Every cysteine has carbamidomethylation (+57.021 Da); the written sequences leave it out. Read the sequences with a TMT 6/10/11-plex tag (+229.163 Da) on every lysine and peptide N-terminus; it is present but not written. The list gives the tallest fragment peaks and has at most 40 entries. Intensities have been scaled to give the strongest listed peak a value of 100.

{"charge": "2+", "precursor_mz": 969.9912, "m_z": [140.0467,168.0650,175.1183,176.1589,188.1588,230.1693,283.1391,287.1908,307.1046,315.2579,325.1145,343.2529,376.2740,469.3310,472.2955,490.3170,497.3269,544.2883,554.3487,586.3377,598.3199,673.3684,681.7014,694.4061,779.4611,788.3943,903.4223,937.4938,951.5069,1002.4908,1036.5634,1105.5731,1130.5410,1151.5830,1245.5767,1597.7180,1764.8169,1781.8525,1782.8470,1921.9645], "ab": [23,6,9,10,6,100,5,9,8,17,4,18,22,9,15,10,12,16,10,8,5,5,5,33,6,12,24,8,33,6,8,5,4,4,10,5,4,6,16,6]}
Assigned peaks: {"intact tag": 230.17, "a1": 315.26, "b1": 343.25, "y1": 376.27, "b2": 472.30, "y2": 490.32, "b3": 586.34, "b4": 673.37, "y4": 694.41, "b5": 788.39, "b6": 903.42, "y7": 937.49, "b7": 1002.49, "y8": 1036.56, "b9": 1130.54, "y9": 1151.58, "b10": 1245.58}
Proposed peptide: IENSDDVGADGFNK, probability 0.99
Modifications: only the fixed ones; Chemical formula: C77[13C]8H133N19[15N]2O30; Theoretical neutral mass: 1937.9736 Da; Precursor mass error: -3.0 ppm; Share of listed intensity explained: 59%; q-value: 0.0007; Protein: Uncharacterized protein (NEMVEDRAFT_v1g207976, A7S7G8); Specificity: one end was not made by the enzyme

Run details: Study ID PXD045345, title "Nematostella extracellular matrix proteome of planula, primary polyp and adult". The analysed material came from Nematostella vectensis. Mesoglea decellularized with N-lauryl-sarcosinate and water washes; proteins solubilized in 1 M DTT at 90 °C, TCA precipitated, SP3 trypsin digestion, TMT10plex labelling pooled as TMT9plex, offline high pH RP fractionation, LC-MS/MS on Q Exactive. Sample details: material: decellularized mesoglea (extracellular matrix). Proteolysis was carried out with trypsin. Run on Q Exactive.